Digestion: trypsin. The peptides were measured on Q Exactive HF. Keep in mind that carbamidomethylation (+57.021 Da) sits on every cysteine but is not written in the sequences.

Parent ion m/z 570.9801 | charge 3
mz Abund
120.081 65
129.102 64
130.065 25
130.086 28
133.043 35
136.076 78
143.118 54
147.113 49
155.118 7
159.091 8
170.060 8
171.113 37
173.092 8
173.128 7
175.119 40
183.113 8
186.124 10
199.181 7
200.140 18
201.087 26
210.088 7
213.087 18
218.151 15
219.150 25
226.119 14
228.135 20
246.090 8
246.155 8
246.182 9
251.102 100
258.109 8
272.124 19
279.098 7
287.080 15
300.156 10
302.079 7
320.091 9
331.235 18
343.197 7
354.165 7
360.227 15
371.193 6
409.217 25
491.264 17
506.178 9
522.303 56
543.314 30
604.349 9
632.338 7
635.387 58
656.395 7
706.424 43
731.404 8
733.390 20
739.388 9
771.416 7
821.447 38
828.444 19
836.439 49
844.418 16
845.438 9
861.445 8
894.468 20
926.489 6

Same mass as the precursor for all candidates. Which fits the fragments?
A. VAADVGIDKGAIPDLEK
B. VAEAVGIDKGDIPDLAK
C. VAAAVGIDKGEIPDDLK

VAEAVGIDKGDIPDLAK (B). Ion matches (b and y): 4 for A, 10 for B and 2 for C.

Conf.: 0.99
Peak annotations:
mz,ion
147.11,y1
218.15,y2
331.24,y3
543.31,y5
656.40,y6
771.42,y7
828.44,y8
171.11,b2
300.16,b3
371.19,b4
129.10,y1-H2O
130.09,y1-NH3
200.14,y2-H2O
143.12,a2
343.20,a4